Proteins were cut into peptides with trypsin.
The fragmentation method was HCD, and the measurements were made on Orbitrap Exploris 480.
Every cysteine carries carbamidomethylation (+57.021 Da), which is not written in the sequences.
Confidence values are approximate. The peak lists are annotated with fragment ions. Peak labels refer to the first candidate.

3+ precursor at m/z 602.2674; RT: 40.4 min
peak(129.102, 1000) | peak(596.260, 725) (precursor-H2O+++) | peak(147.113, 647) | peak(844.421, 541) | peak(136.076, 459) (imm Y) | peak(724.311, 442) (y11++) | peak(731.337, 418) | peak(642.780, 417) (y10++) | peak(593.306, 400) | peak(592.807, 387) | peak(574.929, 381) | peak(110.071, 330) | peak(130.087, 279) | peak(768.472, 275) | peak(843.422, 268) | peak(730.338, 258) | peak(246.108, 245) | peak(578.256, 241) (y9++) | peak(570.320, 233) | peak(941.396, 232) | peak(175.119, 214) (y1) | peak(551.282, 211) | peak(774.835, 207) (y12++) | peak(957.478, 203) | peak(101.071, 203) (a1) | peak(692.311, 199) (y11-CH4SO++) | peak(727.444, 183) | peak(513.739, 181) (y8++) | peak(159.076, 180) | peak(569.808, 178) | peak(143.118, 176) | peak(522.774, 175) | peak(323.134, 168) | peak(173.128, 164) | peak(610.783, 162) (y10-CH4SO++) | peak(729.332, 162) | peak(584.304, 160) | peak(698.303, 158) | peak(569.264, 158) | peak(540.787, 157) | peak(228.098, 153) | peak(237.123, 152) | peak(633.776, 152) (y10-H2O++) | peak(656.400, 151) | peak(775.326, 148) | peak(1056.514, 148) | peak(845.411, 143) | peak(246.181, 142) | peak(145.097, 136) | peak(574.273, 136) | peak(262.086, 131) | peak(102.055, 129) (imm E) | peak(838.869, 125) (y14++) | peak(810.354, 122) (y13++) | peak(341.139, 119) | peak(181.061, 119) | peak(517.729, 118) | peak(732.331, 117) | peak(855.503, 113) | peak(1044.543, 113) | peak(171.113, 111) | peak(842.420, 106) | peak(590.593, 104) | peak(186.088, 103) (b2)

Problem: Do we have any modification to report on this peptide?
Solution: Yes. Present: oxidation on M12.

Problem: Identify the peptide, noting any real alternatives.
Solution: {"QGATYEEANDKM[Oxidation]FER": 0.99}

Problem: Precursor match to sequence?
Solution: Calc. m/z 602.2651, error +3.9 ppm.

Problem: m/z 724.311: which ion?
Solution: Ion: y11++. m/z: 724.311. Corresponds to the last 11 residues (YEEANDKMFER), charge 2+.